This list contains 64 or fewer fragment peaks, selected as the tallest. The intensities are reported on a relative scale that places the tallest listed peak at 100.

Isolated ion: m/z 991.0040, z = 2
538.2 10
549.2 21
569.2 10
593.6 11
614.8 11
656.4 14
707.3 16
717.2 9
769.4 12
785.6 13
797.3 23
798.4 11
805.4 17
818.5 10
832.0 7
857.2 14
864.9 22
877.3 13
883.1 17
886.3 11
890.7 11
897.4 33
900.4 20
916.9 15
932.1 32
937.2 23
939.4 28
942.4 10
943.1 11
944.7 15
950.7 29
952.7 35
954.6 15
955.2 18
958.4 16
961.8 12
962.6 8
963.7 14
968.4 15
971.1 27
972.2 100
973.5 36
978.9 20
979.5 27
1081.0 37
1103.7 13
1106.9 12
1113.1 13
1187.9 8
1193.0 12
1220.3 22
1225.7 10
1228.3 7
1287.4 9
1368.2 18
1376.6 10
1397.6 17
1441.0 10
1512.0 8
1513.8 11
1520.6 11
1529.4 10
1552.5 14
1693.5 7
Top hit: VEYFETYYTELLAAIR (confidence 90%)
Chemical formula: C94H137N19O28
Calculated monoisotopic mass: 1979.9880 Da
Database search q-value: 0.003
Protein's organism: Ceratopteris richardii
Residues the ladder does not order: V1-E2, Y3-T6, Y8-T9, L11-R16
Annotation: 656.4 is y6; 769.4 is b6; 785.6 is y7; 877.3 is y14^2; 932.1 is b7

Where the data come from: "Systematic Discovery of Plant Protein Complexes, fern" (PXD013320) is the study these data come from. The origin of the sample is Ceratopteris richardii. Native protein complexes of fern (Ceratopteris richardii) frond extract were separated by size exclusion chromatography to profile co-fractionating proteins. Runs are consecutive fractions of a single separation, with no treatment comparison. Sample conditions: run type: fraction series; material: frond extract; extract: native extract, size exclusion chromatography. Digest: trypsin. Tandem mass spectra were obtained on Orbitrap Fusion. Fragment tolerance: 0.5 m/z.